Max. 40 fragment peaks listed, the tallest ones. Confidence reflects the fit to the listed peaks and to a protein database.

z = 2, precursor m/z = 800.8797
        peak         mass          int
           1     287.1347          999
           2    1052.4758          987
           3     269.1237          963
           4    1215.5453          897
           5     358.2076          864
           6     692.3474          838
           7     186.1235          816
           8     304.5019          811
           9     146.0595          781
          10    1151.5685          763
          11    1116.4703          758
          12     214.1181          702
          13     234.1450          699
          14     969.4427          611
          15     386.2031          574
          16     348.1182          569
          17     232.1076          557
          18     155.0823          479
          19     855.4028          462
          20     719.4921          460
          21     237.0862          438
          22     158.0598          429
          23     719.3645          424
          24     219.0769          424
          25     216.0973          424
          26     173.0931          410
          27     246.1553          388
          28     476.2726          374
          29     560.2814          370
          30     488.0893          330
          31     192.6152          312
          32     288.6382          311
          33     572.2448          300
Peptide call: ATNVVM(ox)NYSEIESK [99%]
Calculated monoisotopic mass: 1599.7450 Da | Error: -0.1 ppm | Species: Homo sapiens | Precursor neutral mass: 1599.745 Da | Order taken from the database: A1-T2, S9-E10, I11-E12, S13-K14
Labelled peaks: 155.0823 b2-H2O | 173.0931 b2 | 186.1235 int. NV-CO | 214.1181 int. NV | 216.0973 int. TN | 234.1450 y2 | 269.1237 b3-H2O | 287.1347 b3 | 358.2076 a4 | 386.2031 b4 | 476.2726 y4 | 692.3474 y6 | 855.4028 y7 | 969.4427 y8 | 1116.4703 y9 | 1215.5453 y10

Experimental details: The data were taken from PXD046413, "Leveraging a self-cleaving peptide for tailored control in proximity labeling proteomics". The specimen is from Homo sapiens. Sample conditions: material: cells; extract: streptavidin pull-down of biotinylated proteins. Digestion was done with trypsin. Spectrometer: Q Exactive HF. The software merged each recognised isotope cluster into one peak at charge 1.